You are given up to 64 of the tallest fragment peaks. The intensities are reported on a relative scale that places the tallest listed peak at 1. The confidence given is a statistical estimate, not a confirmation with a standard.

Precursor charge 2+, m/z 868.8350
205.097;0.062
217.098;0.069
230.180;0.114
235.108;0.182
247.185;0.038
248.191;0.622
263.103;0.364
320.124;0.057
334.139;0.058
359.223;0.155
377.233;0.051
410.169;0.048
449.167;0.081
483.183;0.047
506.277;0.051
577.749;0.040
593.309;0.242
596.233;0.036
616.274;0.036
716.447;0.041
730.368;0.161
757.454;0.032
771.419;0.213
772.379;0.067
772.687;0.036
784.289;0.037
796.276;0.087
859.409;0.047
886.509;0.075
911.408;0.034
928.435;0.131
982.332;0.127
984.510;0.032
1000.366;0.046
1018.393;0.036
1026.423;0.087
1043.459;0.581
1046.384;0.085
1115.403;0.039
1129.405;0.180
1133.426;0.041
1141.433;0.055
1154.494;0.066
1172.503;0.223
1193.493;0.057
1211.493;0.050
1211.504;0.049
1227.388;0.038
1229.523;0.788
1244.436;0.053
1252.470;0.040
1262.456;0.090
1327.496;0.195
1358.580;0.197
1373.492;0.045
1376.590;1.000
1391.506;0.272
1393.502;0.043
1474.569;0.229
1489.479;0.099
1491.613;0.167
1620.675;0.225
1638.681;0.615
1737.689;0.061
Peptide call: FDFGEDS[+79.9663]EHSEEPK[+4.0251], confident, 99%
Modifications: phosphorylation on S7 and a SILAC label on K14 | Theoretical neutral mass: 1735.6552 Da | Precursor error: +0.1 ppm | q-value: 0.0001
Explained peaks:
205.097;0.062 "FG internal"
217.098;0.069 "?"
230.180;0.114 "y2-H2O"
235.108;0.182 "a2"
247.185;0.038 "?"
248.191;0.622 "y2"
263.103;0.364 "b2"
320.124;0.057 "DFG internal"
334.139;0.058 "FGE internal"
359.223;0.155 "y3-H2O"
377.233;0.051 "y3"
410.169;0.048 "b3"
449.167;0.081 "DFGE internal"
483.183;0.047 "EHSE internal"
506.277;0.051 "y4"
577.749;0.040 "?"
593.309;0.242 "y5"
596.233;0.036 "b5"
616.274;0.036 "?"
716.447;0.041 "?"
730.368;0.161 "y6"
757.454;0.032 "?"
771.419;0.213 "?"
772.379;0.067 "?"
772.687;0.036 "?"
784.289;0.037 "?"
796.276;0.087 "?"
859.409;0.047 "y7"
886.509;0.075 "?"
911.408;0.034 "?"
928.435;0.131 "y8-H3PO4"
982.332;0.127 "?"
984.510;0.032 "?"
1000.366;0.046 "?"
1018.393;0.036 "?"
1026.423;0.087 "?"
1043.459;0.581 "y9-H3PO4"
1046.384;0.085 "b9-H3PO4"
1115.403;0.039 "?"
1129.405;0.180 "?"
1133.426;0.041 "b10-H3PO4"
1141.433;0.055 "y9"
1154.494;0.066 "?"
1172.503;0.223 "y10-H3PO4"
1193.493;0.057 "?"
1211.493;0.050 "?"
1211.504;0.049 "?"
1227.388;0.038 "?"
1229.523;0.788 "y11-H3PO4"
1244.436;0.053 "?"
1252.470;0.040 "y10-H2O"
1262.456;0.090 "b11-H3PO4"
1327.496;0.195 "y11"
1358.580;0.197 "?"
1373.492;0.045 "?"
1376.590;1.000 "y12-H3PO4"
1391.506;0.272 "b12-H3PO4"
1393.502;0.043 "?"
1474.569;0.229 "y12"
1489.479;0.099 "b12"
1491.613;0.167 "y13-H3PO4"
1620.675;0.225 "?"
1638.681;0.615 "?"
1737.689;0.061 "?"

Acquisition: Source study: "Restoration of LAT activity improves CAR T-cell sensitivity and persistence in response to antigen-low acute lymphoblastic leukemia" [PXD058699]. The biological material was derived from Homo sapiens. The digestion used trypsin. Tandem mass spectra were obtained on Q Exactive HF-X. Where isotope peaks gave a fragment's charge, it was converted to its singly charged m/z.